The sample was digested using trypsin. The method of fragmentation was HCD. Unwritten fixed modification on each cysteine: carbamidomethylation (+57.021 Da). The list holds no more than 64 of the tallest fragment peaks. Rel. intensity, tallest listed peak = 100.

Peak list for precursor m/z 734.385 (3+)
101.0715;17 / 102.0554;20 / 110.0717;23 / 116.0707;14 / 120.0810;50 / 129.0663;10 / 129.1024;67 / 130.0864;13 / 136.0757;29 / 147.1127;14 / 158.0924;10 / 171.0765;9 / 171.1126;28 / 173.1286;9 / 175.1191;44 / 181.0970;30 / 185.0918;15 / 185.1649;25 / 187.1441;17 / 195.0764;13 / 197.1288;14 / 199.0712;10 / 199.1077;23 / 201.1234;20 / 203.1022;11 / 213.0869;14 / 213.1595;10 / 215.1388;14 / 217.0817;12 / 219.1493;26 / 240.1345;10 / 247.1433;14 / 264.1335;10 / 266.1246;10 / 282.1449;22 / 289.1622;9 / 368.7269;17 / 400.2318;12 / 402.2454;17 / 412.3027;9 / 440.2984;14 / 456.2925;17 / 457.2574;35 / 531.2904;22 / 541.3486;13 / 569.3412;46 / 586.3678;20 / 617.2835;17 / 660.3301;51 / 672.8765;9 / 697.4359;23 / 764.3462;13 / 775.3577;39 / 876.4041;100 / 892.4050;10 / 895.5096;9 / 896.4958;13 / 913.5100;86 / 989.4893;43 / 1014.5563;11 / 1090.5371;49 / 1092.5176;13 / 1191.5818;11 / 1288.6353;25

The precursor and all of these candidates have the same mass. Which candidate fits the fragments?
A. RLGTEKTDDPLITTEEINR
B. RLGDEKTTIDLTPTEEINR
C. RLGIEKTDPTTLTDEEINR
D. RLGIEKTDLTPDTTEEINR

RLGIEKTDPTTLTDEEINR, option C. b and y ions matched to peaks: 5 for A, 6 for B, 16 for C and 11 for D.

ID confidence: 99%
Assignments: E immonium (102.0554), y1-NH3 (158.0924), internal LG (171.1126), y1 (175.1191), internal PT-H2O (181.0970), internal DP-CO (185.0918), internal TL-CO (187.1441), internal TL-H2O (197.1288), internal TD-H2O (199.0712), internal PT (199.1077), internal TT (203.1022), internal DP (213.0869), internal TL (215.1388), internal TD (217.0817), y2 (289.1622), y3 (402.2454), a4 (412.3027), b4 (440.2984), b8 2+ (457.2574), y4 (531.2904), a5 (541.3486), b5 (569.3412), y5 (660.3301), b6 (697.4359), y6 (775.3577), y7 (876.4041), b8 (913.5100), y8 (989.4893), y9 (1090.5371), y10 (1191.5818), y11 (1288.6353)